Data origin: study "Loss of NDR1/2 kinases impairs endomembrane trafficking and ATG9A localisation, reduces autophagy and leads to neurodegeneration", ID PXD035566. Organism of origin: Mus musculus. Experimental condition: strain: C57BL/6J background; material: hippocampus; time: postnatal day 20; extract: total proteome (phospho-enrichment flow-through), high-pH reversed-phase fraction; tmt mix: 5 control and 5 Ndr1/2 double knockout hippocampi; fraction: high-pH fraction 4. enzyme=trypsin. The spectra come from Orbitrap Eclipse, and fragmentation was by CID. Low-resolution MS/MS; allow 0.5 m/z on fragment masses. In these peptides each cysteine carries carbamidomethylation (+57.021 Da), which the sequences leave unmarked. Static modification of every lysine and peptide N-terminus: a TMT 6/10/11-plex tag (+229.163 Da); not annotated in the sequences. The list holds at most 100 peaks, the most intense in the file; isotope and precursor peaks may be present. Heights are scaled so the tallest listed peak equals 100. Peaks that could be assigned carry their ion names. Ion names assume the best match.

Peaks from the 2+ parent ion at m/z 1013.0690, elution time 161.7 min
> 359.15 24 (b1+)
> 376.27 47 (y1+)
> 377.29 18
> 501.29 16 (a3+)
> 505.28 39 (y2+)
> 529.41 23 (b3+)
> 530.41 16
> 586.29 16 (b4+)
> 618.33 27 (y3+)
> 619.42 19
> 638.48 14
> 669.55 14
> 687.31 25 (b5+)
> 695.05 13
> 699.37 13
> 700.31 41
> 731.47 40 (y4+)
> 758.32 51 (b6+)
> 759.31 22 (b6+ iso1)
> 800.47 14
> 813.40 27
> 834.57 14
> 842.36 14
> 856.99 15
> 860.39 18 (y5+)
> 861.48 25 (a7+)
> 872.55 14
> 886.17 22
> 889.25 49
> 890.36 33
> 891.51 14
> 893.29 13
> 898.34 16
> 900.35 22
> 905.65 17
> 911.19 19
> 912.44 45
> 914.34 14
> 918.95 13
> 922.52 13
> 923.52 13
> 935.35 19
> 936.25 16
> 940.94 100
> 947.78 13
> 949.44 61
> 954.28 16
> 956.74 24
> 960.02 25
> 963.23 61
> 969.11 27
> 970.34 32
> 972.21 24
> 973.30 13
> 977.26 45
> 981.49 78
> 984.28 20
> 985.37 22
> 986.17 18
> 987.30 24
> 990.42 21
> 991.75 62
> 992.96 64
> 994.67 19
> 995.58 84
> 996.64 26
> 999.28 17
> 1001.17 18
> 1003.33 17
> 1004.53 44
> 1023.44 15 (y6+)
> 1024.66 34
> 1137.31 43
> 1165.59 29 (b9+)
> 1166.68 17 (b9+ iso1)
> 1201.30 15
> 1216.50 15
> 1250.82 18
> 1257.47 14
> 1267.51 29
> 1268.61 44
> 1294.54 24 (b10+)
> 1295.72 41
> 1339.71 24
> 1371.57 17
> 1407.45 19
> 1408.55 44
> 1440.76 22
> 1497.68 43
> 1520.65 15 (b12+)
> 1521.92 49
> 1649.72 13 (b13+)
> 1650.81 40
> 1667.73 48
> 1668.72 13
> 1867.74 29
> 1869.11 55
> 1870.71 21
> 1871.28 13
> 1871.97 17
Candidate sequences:
1. EGLGTAMLYELIEK: 99%
Modifications: only the fixed ones
Precursor mass error: -1.7 ppm
Backbone bonds with an ion: 11 of 13
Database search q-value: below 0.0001
Protein: E3 ubiquitin-protein ligase RNF25 (Rnf25, Q9QZR0)
Residues: 106-119
Protein's organism: Mus musculus
Observed mass: 2024.123 Da